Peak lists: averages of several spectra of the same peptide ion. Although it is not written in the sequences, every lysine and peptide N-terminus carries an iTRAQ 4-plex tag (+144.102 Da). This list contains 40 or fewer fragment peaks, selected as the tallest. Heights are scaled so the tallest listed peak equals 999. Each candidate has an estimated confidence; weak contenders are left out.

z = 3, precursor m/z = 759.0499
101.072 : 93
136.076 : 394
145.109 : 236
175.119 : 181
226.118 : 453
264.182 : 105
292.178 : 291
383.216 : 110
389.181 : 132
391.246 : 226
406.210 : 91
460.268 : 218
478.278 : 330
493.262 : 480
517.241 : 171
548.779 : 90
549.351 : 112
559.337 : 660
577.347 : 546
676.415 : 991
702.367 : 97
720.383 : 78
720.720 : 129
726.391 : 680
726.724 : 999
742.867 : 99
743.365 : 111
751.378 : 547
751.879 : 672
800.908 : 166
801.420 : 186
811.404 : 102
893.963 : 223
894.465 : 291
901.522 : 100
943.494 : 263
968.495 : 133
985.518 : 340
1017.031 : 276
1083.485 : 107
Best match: FVSVVPQYQPSVSSAGS(+79.97)RR
Certainty: very weak, 35%
Could also be: FVSVVPQYQPSVSS(+79.97)AGSRR (very weak, 25%); FVSVVPQYQPSVS(+79.97)SAGSRR (very weak, 20%); FVSVVPQYQPS(+79.97)VSSAGSRR (very weak, 15%)
The doubt is over which residue is modified.
Protein match: Raftlin (Rftn1, Q6A0D4)
Residues: 158-176
Peak labels (best match): imm. Q (101.072) | imm. Y (136.076) | whole tag (145.109) | y1 (175.119) | int. PQ (226.118) | a1 (264.182) | b1 (292.178) | int. PQY (389.181) | b2 (391.246) | b3-H2O (460.268) | b3 (478.278) | y10-H3PO4++ (493.262) | int. PQYQ (517.241) | a4 (549.351) | b4-H2O (559.337) | b4 (577.347) | b5 (676.415) | y7-H3PO4 (702.367) | precursor-H3PO4+++ (726.391) | precursor-H3PO4+++ M+1 (726.724) | y14-H3PO4++ (751.378) | y14-H3PO4++ M+1 (751.879) | y15-H3PO4++ (800.908) | y15-H3PO4++ M+1 (801.420) | y17-H3PO4++ (893.963) | y17-H3PO4++ M+1 (894.465) | b7 (901.522) | y18-H3PO4++ (943.494) | y10-H3PO4 (985.518) | y10 (1083.485)

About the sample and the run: Derived from Mus musculus. Fragmented by HCD.